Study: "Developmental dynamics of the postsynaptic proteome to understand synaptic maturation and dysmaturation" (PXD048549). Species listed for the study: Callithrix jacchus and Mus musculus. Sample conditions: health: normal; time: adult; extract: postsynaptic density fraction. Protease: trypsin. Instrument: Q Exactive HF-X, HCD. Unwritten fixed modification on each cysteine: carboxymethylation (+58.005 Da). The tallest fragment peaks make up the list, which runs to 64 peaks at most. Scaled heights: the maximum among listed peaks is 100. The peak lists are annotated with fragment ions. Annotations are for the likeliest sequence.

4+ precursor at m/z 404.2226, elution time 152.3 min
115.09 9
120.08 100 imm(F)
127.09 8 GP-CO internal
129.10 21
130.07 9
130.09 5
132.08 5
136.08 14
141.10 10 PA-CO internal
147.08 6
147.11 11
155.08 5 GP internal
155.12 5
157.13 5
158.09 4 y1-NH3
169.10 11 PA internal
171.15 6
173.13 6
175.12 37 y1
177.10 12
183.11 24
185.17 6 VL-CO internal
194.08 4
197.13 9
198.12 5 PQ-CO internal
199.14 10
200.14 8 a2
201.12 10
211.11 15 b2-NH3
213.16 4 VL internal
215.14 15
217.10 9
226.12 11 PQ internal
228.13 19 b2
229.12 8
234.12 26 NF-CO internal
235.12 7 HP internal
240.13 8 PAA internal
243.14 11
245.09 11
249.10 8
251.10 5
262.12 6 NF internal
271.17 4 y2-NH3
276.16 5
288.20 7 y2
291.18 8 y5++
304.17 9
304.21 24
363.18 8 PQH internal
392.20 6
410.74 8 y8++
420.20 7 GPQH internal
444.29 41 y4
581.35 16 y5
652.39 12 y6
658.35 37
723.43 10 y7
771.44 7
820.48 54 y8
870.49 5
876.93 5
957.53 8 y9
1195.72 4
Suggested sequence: LNFGPQHPAAHGVLR
Certainty: confident
Mods: none
Error: +1.6 ppm
Backbone bonds with an ion: 9 of 14
Neutral mass: 1612.861 Da
Stretches of unproven order: L1-N2, F3-Q6, G12-V13